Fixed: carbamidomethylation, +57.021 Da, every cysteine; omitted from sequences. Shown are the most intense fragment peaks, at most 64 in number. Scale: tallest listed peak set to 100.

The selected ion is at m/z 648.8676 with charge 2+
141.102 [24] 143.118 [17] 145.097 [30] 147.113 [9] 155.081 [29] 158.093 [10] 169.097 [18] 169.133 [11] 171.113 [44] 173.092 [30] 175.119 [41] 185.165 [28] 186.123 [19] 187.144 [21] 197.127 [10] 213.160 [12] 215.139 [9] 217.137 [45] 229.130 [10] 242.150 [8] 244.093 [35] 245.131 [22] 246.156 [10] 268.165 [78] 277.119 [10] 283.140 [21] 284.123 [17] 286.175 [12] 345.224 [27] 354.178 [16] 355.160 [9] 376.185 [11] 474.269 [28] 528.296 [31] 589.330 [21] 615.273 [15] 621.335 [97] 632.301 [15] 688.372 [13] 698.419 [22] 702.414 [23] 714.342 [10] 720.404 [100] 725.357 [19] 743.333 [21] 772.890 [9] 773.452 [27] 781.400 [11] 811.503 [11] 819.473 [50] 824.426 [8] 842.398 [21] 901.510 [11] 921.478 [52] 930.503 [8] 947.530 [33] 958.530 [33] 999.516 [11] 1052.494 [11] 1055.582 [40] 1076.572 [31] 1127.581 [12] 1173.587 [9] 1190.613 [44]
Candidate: VAAPGQALTEALR
Estimated confidence: very strong, 98%
Molecular formula: C56H97N17O18
Monoisotopic mass: 1295.7197 Da
Intensity explained: 28%
Protein match: Acyl-CoA hydratase (paaG, Q1LPR7)
Measured neutral mass: 1295.721 Da
Order not fixed by the main ion series: V1-A2, T9-L12
Fragment annotation:
- a2, 143.118
- y1-NH3, 158.093
- b2, 171.113
- y1, 175.119
- b3, 242.150
- internal-ALT-H2O, 268.165
- internal-PGQ, 283.140
- internal-ALT, 286.175
- internal-APGQ, 354.178
- y10^2, 528.296
- y5, 589.330
- y6, 702.414
- y7, 773.452
- y8, 901.510
- y9, 958.530
- y10, 1055.582

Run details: Taxonomy: Cupriavidus metallidurans CH34. Recorded for this sample: medium: Tris-buffered mineral salt medium with sodium gluconate. The proteins had been digested by trypsin. MS/MS on Orbitrap Exploris 480, fragmentation by HCD.